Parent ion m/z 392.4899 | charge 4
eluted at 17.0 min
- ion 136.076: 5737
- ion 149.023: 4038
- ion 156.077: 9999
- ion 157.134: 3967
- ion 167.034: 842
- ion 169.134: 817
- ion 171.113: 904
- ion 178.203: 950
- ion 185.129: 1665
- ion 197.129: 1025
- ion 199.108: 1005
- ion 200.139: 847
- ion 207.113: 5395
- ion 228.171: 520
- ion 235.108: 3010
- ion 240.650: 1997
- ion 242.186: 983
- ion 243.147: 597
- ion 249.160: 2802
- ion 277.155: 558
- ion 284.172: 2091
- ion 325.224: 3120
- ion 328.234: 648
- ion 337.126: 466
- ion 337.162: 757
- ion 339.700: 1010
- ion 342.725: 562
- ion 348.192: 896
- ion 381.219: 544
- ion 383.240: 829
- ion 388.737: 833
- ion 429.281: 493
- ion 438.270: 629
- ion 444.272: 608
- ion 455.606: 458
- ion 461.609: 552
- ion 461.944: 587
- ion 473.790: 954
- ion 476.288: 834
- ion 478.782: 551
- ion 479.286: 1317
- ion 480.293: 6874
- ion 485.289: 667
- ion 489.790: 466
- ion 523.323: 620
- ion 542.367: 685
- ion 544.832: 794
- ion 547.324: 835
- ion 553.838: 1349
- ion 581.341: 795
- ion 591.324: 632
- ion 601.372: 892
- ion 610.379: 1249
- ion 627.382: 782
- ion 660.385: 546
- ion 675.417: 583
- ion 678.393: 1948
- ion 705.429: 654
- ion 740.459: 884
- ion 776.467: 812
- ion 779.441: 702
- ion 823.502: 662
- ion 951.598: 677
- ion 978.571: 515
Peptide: LAYLKAKTPTPVKH
Confidence: very high, 99%
Modifications: none
Calculated monoisotopic mass: 1565.9293 Da
Explained intensity: 77%
Backbone bonds with an ion: 12 of 13
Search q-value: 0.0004
From protein: ATP synthase subunit e, mitochondrial (PHYPA_000876, A0A2K1L8W5)
Position in protein: 33-46
Taxon: Physcomitrium patens
Peak identities:
- ion 136.076: 5737 <imm Y>
- ion 149.023: 4038 <?>
- ion 156.077: 9999 <y1>
- ion 157.134: 3967 <a2>
- ion 167.034: 842 <?>
- ion 169.134: 817 <PV-CO internal>
- ion 171.113: 904 <TP-CO internal>
- ion 178.203: 950 <?>
- ion 185.129: 1665 <b2>
- ion 197.129: 1025 <PV internal>
- ion 199.108: 1005 <TP internal>
- ion 200.139: 847 <KA internal>
- ion 207.113: 5395 <AY-CO internal>
- ion 228.171: 520 <VK internal>
- ion 235.108: 3010 <AY internal>
- ion 240.650: 1997 <y4++>
- ion 242.186: 983 <LK internal>
- ion 243.147: 597 <?>
- ion 249.160: 2802 <YL-CO internal>
- ion 277.155: 558 <YL internal>
- ion 284.172: 2091 <y2>
- ion 325.224: 3120 <PVK internal>
- ion 328.234: 648 <KAK internal>
- ion 337.126: 466 <?>
- ion 337.162: 757 <?>
- ion 339.700: 1010 <y6++>
- ion 342.725: 562 <?>
- ion 348.192: 896 <b3>
- ion 381.219: 544 <y7-H2O++>
- ion 383.240: 829 <y3>
- ion 388.737: 833 <?>
- ion 429.281: 493 <KAKT internal>
- ion 438.270: 629 <?>
- ion 444.272: 608 <?>
- ion 455.606: 458 <?>
- ion 461.609: 552 <y12+++>
- ion 461.944: 587 <y12+++ isotope>
- ion 473.790: 954 <?>
- ion 476.288: 834 <AYLK internal>
- ion 478.782: 551 <?>
- ion 479.286: 1317 <?>
- ion 480.293: 6874 <y4>
- ion 485.289: 667 <y13+++>
- ion 489.790: 466 <y9++>
- ion 523.323: 620 <PTPVK internal>
- ion 542.367: 685 <?>
- ion 544.832: 794 <y10-H2O++>
- ion 547.324: 835 <?>
- ion 553.838: 1349 <y10++>
- ion 581.341: 795 <y5>
- ion 591.324: 632 <?>
- ion 601.372: 892 <y11-H2O++>
- ion 610.379: 1249 <y11++>
- ion 627.382: 782 <?>
- ion 660.385: 546 <y6-H2O>
- ion 675.417: 583 <?>
- ion 678.393: 1948 <y6>
- ion 705.429: 654 <?>
- ion 740.459: 884 <?>
- ion 776.467: 812 <?>
- ion 779.441: 702 <y7>
- ion 823.502: 662 <?>
- ion 951.598: 677 <?>
- ion 978.571: 515 <y9>

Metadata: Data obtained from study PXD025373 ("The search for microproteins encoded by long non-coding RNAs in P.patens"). The biological source of the sample is Physcomitrium patens. Sample conditions: material: gametophore; extract: endogenous peptides. Was there a digestion step? No, the peptides were measured without protease treatment. Spectra from Q Exactive HF, fragmentation method HCD.